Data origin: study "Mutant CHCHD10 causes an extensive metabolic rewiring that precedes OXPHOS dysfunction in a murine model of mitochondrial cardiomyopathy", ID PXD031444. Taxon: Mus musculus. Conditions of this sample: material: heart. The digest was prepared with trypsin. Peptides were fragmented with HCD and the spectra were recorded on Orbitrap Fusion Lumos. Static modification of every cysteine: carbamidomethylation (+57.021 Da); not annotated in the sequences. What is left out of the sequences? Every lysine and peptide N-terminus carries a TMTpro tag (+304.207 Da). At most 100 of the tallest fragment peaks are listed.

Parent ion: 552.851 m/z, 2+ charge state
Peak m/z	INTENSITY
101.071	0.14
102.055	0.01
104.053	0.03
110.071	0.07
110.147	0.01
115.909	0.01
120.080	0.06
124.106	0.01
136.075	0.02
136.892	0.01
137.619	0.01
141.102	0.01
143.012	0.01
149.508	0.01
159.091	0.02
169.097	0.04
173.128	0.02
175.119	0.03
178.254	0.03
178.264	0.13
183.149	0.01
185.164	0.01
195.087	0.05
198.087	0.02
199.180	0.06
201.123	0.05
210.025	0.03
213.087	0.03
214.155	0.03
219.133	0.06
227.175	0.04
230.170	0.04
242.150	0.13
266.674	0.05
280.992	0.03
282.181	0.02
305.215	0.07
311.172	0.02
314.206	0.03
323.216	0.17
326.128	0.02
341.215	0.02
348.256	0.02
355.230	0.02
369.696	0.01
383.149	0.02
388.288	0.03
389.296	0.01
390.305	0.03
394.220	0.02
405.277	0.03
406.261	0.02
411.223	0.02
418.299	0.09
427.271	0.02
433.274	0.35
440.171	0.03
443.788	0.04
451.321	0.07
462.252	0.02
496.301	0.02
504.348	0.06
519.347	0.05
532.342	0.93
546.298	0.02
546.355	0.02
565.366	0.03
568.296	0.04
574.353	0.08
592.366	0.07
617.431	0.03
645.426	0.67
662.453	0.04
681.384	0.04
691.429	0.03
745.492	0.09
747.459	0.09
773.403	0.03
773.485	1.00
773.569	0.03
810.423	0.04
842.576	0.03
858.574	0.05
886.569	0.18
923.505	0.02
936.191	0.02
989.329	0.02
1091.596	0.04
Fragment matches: 219.133: y2 +LS, 433.274: b1 +Q, 532.342: b2 +V, 645.426: b3 +L, 773.485: b4 +Q, 886.569: b5 +L, 201.123: y2-H2O, 314.206: y3-H2O, 405.277: a1, 504.348: a2, 617.431: a3, 745.492: a4, 858.574: a5, 199.180: LL-CO internal, 214.155: LQ-CO internal, 227.175: LL internal, 242.150: LQ internal, 101.071: Imm-Q, 305.215: tag ion
What it could be:
- QVLQLLS: 90%
Elemental formula: C44[13C]7H90N10[15N]2O14
Precursor neutral mass: 1103.687 Da
Residues the ladder does not order: L6-S7
Another precursor seems to contribute: ISSVQSIVPALEIANAHR (4+, m/z 553.07): 175.119: y1, 568.296: y5, 592.366: b3, 681.384: y6, 691.429: b4, 810.423: y7, 923.505: y8, 1091.596: y10